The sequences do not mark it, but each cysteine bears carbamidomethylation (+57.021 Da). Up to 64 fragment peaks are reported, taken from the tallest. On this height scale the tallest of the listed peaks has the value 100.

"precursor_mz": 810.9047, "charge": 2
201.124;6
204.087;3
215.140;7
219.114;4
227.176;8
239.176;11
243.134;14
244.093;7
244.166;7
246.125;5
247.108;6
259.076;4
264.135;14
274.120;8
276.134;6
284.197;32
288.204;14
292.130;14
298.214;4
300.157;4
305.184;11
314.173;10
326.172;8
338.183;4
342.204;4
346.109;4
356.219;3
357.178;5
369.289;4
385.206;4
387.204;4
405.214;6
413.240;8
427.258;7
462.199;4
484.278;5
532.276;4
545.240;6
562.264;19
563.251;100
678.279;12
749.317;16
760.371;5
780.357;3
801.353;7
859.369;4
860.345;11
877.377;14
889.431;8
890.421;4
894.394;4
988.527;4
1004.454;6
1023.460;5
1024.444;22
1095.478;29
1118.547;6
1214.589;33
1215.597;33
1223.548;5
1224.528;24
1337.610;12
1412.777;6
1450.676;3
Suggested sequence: no confident match
Precursor neutral mass: 1619.795 Da

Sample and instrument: The sample under study is from Galleria mellonella. Sample conditions: material: saliva; time: larva; medium: beeswax. Cleavage enzyme: trypsin. The experiment used Q Exactive HF as its mass spectrometer.